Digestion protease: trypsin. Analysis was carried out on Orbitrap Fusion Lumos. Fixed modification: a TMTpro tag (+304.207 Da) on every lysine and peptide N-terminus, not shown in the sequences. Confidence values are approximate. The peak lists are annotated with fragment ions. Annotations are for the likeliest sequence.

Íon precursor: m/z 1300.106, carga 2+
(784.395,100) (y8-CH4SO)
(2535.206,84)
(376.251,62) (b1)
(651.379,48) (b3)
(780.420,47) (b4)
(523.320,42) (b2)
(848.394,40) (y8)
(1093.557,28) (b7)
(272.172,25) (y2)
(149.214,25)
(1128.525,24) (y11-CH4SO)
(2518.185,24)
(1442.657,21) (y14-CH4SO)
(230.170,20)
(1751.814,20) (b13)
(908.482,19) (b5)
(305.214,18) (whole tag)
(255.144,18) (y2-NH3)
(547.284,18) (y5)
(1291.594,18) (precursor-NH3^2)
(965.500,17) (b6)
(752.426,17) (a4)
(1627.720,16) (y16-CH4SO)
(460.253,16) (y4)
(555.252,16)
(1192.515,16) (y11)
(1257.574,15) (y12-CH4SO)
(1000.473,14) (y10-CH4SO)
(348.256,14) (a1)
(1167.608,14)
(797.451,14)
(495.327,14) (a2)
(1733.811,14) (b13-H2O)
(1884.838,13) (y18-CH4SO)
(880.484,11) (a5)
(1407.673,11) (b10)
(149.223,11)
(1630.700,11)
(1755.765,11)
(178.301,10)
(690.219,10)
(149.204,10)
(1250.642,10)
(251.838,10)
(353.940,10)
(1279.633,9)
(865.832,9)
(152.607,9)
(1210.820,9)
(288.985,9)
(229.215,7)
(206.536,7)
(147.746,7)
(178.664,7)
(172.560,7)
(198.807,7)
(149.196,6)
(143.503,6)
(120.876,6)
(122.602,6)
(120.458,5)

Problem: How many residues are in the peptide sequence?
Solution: 21 amino acid residues.

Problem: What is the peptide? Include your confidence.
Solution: AFQEQGQGQEQSEPGM(ox)SSTPR
Confidence in the match: secure

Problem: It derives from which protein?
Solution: Protein phosphatase Slingshot homolog 3 (Ssh3, Q8K330), residues 610 to 630.

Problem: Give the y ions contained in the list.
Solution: y2, y4, y5, y8 and y11.

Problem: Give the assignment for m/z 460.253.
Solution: Ion: y4. m/z: 460.253. Corresponds to the last 4 residues (STPR), charge 1+.

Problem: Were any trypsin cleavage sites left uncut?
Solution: Missed cleavages: none.